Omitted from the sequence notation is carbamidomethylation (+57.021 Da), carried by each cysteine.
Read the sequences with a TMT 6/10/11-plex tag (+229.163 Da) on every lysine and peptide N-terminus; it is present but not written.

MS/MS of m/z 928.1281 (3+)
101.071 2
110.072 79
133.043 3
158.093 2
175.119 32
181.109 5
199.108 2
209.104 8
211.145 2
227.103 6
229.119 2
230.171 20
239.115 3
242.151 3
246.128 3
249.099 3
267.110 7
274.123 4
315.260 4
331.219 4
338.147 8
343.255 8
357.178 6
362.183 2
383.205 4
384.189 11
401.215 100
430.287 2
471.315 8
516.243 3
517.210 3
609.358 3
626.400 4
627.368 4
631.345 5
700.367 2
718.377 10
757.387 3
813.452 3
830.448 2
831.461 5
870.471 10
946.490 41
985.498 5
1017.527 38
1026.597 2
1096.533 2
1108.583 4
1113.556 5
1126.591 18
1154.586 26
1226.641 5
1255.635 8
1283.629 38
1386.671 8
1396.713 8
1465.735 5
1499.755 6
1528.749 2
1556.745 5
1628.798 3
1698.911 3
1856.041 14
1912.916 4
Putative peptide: LQCSLDAHEICLQDIQLDPER (prob. 99%)
Mods: only the fixed ones
Elemental formula: C114[13C]4H193N32[15N]O40S2
Monoisotopic mass: 2781.3629 Da
Bond coverage: 18 of 20
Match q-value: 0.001
From protein: GA-binding protein alpha chain (GABPA, Q06546)
Species: Homo sapiens
Residues whose order the peaks leave open: Q16-L17, P19-E20
Interpreted peaks: y1 at 175.119, y3 at 401.215, y4 at 516.243, y6 at 757.387, y7 at 870.471, y8 at 985.498, y9 at 1113.556, y10 at 1226.641, y11 at 1386.671, y12 at 1499.755, y13 at 1628.798, b1 at 343.255, b2 at 471.315, b3 at 631.345, b4 at 718.377, b5 at 831.461, b6 at 946.490, b7 at 1017.527, b8 at 1154.586, b9 at 1283.629, b10 at 1396.713, b11 at 1556.745, b14 at 1912.916, y1-NH3 at 158.093, y3-H2O at 383.205, y3-NH3 at 384.189, y9-NH3 at 1096.533, b4-H2O at 700.367, b5-H2O at 813.452, a1 at 315.260, a8 at 1126.591, a9 at 1255.635, a11 at 1528.749, AH-CO internal at 181.109, PE-CO internal at 199.108, AH internal at 209.104, PE internal at 227.103, LD internal at 229.119, HE-CO internal at 239.115, LQ internal at 242.151, IC-CO internal at 246.128, HE-H2O internal at 249.099, HE internal at 267.110, IC internal at 274.123, AHE internal at 338.147, LQD internal at 357.178, CLQD internal at 517.210, imm Q at 101.071, imm H at 110.072, imm C(cam) at 133.043, whole tag at 230.171

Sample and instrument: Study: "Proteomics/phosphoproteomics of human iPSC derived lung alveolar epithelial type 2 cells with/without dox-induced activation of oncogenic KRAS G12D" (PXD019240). Origin (species): Homo sapiens. Conditions of this sample: strain: iPSC line with NKX2-1 GFP and SFTPC tdTomato reporters; material: iPSC-derived alveolar epithelial type 2 cells; genotype: doxycycline-inducible KRAS G12D in AAVS1; extract: whole proteome; tmt mix: doxycycline vs vehicle. Enzyme: trypsin. Instrument: Q Exactive HF-X. Fragment peaks have been charge-reduced to 1+ wherever their charge could be determined.